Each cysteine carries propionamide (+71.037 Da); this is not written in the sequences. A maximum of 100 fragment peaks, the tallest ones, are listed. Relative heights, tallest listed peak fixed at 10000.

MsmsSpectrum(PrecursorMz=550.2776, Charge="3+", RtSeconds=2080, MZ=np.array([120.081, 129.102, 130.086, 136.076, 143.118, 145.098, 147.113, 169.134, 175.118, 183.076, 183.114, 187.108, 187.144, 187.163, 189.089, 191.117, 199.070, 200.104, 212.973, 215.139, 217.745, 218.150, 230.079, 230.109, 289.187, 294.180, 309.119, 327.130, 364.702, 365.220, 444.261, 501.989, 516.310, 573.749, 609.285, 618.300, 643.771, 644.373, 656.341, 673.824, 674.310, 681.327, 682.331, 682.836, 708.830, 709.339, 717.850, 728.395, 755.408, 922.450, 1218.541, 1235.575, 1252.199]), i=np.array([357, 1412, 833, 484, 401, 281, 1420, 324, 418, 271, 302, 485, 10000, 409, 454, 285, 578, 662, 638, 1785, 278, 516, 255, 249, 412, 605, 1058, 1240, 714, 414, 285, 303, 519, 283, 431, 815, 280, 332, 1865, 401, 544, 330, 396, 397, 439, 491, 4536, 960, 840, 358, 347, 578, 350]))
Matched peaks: -
Ranking: no peptide assigned

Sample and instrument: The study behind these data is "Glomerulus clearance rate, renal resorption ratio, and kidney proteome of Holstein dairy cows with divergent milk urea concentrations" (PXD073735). The sample originates from Bos taurus. Recorded for this sample: strain: German Holstein; material: kidney cortex and medulla; medium: total mixed ration, 15% crude protein. Proteins were proteolysed with trypsin. Acquired on Q Exactive HF.